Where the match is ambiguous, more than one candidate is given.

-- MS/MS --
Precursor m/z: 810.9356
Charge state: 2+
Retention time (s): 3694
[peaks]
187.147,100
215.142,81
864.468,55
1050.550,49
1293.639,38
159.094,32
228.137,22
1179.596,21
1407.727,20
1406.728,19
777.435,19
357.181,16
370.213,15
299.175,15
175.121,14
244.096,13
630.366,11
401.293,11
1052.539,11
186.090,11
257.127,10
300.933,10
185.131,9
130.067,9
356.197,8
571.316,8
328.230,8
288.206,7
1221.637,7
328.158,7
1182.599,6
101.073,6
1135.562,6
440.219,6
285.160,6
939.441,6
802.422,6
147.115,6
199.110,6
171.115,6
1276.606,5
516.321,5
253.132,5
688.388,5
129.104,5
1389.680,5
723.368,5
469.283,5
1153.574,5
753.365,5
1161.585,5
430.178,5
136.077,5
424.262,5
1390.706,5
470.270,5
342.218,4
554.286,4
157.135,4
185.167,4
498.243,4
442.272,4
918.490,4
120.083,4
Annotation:
* 187.147 = a2
* 215.142 = b2
* 864.468 = y7
* 1050.550 = y8
* 1293.639 = y10
* 159.094 = imm. W
* 228.137 = IN internal
* 1179.596 = y9
* 1407.727 = y11 iso1
* 1406.728 = y11
* 777.435 = y6
* 357.181 = INE internal
* 175.121 = y1
* 244.096 = NE internal
* 630.366 = y5
* 401.293 = y3
* 571.316 = b5
* 328.230 = b3
* 288.206 = y2
* 802.422 = parent-NH3²⁺
* 1276.606 = y10-NH3
* 516.321 = y4
* 1161.585 = y9-H2O
* 430.178 = NEW internal
* 424.262 = b4-H2O
* 470.270 = IINE internal
* 554.286 = b5-NH3
* 442.272 = b4
* 120.083 = imm. F
Peptide call: TIINEWSFNDILR
Confidence: near certain
Modified residues: none
Calculated mass: 1619.8308 Da
Error: +16.0 ppm
Matched intensity: 72%
Bond coverage: 11 of 12
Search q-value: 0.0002
Taxon: Leuconostoc gasicomitatum
Neutral mass: 1619.857 Da

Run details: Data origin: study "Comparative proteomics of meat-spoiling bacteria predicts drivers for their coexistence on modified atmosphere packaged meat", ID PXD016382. Sample conditions: material: bacterial cells; medium: meat simulation medium; time: exponential growth phase. Digested with trypsin. The fragmentation method was HCD, and the measurements were made on Q Exactive HF-X.